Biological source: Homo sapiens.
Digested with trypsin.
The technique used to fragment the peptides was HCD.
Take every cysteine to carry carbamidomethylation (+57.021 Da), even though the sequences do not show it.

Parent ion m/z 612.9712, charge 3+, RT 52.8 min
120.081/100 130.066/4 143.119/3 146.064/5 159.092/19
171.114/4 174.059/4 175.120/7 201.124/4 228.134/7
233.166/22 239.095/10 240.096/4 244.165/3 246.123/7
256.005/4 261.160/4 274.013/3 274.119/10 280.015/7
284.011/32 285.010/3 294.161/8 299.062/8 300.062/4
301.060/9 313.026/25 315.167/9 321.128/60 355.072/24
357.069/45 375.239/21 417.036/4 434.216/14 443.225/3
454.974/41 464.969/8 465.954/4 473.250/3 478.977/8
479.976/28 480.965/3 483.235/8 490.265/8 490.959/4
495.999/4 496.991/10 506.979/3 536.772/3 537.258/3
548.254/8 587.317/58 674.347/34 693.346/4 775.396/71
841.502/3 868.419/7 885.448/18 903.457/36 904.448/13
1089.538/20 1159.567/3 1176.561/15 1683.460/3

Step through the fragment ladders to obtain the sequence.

The precursor ion (m/z 612.9712, charge 3+) has a neutral mass of 1835.892 Da.

y series, read from the C-terminus, beginning at water plus a proton (19.018):
y1 175.120: +156.102 = R
y3 375.239: +200.119 = perhaps L/I + S, or T + V (order unknown)
y4 490.265: +115.026 = D
y5 587.317: +97.052 = P
y6 674.347: +87.030 = S
y7 775.396: +101.049 = T
y8 903.457: +128.061 = Q
y9 1089.538: +186.081 = W
y10 1176.561: +87.023 = S
Last y -> MH+ (whole peptide): 660.34 = a stretch of undetermined residues

In the b series, reading runs from the N-terminus and begins at a proton (1.007):
b1 174.059: +173.052 = M with the terminal +42.01
b2 321.128: +147.069 = F
b3 434.216: +113.088 = L/I
b ion 548.254: +114.038 = a mass that would fit N, or G + G

Joining the ladders at b 548.254 and y 1176.561: 113.09 = L/I

That gives [+42.0106]-MFL<gap 114.038>LSWQTSPD<gap 200.119>R; these steps do not settle the rest. Any L could be I.

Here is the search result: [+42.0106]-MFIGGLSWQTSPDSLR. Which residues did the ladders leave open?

114.038 Da is GG, whose residues add up to 114.043.
200.119 Da is SL, whose residues add up to 200.116.
The peptide's calculated mass is 1835.888 Da.

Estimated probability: 0.99
Peak annotations:
imm(F): 120.081
internal IG-CO: 143.119
a1: 146.064
imm(W): 159.092
internal IG: 171.114
b1: 174.059
y1: 175.120
internal LS: 201.124
internal IGG: 228.134
internal FI-CO: 233.166
internal SW-CO: 246.123
internal FI: 261.160
internal SW: 274.119
y5^2: 294.161
internal GGLS: 315.167
b2: 321.128
y3: 375.239
b3: 434.216
y8-H2O^2: 443.225
y4: 490.265
b5: 548.254
y5: 587.317
y6: 674.347
y13-H2O^2: 693.346
y7: 775.396
y8-H2O: 885.448
y8: 903.457
y9: 1089.538
y10: 1176.561